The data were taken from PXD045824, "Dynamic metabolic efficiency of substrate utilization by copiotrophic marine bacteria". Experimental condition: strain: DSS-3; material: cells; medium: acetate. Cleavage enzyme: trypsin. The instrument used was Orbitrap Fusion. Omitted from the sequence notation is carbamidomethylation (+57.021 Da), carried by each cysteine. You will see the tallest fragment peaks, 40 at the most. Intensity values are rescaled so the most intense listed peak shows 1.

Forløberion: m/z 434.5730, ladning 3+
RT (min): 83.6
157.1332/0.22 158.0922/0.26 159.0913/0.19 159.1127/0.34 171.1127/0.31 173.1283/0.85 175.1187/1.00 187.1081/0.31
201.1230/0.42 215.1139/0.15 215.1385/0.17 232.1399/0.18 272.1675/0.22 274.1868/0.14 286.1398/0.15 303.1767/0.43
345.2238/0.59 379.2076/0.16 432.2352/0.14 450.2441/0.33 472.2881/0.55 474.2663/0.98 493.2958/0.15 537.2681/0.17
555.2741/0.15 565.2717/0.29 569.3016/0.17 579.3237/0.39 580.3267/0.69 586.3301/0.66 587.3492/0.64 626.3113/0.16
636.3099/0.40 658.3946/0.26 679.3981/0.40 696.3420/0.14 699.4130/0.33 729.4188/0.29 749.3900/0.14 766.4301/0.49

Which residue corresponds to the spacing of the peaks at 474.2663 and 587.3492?
They sit 113.0829 apart, and that matches leucine or isoleucine (L/I) (residue mass 113.0841).

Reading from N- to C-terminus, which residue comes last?
It is arginine (R).

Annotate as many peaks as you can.
y1-NH3 at 158.0922; VA internal at 171.1127; a2 at 173.1283; y1 at 175.1187; b2 at 201.1230; y2 at 274.1868; y3 at 345.2238; y4 at 474.2663; b6-H2O at 555.2741; y5 at 587.3492; b7-H2O at 626.3113; y7 at 729.4188

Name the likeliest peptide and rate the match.
TVAATEAALEAVR, very high

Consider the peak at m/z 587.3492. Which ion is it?
You are looking at y5 at m/z 587.3492, which corresponds to the last 5 residues (LEAVR), charge 1+.